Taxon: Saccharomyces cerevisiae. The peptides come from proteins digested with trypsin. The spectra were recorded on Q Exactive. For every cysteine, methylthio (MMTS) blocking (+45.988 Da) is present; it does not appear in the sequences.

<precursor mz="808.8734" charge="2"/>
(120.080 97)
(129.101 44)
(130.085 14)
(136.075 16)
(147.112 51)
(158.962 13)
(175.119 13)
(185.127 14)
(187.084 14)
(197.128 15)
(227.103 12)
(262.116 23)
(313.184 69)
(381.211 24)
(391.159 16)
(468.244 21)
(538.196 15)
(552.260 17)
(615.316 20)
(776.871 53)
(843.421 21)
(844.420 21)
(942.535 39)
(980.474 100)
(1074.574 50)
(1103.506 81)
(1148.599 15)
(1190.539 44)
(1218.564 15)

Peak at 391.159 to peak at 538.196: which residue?
Gap 147.037: methionine (M) with oxidation, residue mass 147.035.

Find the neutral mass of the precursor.
Using (m/z − 1.00728) × 2, the mass is 1615.732 Da.

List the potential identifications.
#1 FNEM[+15.9949]VHEVFSSFK [0.99]

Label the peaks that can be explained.
120.080: immonium F; 129.101: y1-H2O; 130.085: y1-NH3; 147.112: y1; 262.116: b2; 381.211: y3; 391.159: b3; 468.244: y4; 538.196: b4; 615.316: y5; 776.871: prec-CH4SO^2+; 843.421: y7; 844.420: y7 13C; 980.474: y8

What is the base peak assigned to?
m/z 980.474 corresponds to y8, i.e. the last 8 residues (HEVFSSFK), charge 1+.

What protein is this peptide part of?
Clustered mitochondria protein 1 (CLU1, Q03690), residues 186 to 198.

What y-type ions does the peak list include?
y1, y3, y4, y5, y7 and y8.

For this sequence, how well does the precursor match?
Computed m/z 808.8743, giving -1.1 ppm error.